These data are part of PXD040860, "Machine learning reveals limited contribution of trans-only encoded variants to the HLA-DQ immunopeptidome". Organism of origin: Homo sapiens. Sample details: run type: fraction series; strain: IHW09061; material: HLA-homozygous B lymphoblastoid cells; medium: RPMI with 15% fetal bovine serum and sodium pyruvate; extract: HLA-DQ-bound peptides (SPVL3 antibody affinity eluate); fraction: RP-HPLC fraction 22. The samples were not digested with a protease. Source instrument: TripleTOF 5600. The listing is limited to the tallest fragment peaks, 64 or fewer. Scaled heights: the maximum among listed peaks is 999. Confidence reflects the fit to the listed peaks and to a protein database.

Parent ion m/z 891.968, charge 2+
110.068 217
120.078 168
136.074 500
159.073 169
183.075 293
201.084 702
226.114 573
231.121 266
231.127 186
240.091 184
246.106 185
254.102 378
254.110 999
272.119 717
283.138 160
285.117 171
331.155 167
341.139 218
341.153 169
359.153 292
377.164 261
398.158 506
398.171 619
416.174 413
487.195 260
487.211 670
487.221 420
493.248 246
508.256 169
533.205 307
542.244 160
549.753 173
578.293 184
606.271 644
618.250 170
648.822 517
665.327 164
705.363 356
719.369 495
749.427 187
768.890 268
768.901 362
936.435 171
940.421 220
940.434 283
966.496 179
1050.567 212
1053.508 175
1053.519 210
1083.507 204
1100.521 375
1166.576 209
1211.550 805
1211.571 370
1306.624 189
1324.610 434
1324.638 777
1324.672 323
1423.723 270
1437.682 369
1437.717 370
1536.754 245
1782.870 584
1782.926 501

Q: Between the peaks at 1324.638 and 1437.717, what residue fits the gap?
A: The residue matching the gap of 113.079 is leucine or isoleucine (L/I), residue mass 113.084.

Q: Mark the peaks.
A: y8 = 966.496, y11++ = 648.822, b2 = 201.084, b3 = 272.119, b4 = 359.153, b5 = 416.174, b6 = 487.211, b7 = 618.250, b11 = 1083.507, b11++ = 542.244, b12 = 1211.550, b12++ = 606.271, b13 = 1324.638, b14 = 1437.717, b14++ = 719.369, b15 = 1536.754, b15++ = 768.901, b2-H2O = 183.075, b3-H2O = 254.110, b4-H2O = 341.139, b5-H2O = 398.171, b10-H2O = 936.435, b13-H2O = 1306.624, a4 = 331.155, parent = 1782.870, SA internal = 159.073, SAS internal = 246.106, immonium H = 110.068

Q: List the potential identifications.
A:
  (ac)-ASASGAMAKHEQILVLD	99%

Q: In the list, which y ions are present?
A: y8 and y11.

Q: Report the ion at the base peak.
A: The peak at m/z 254.110 is the ion b3-H2O, which here means the first 3 residues (ASA), charge 1+ after loss of water.

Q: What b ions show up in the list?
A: b2, b3, b4, b5, b6, b7, b11, b12, b13, b14 and b15.

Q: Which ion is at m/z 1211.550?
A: The signal at m/z 1211.550 corresponds to b12, namely the first 12 residues (ASASGAMAKHEQ), charge 1+.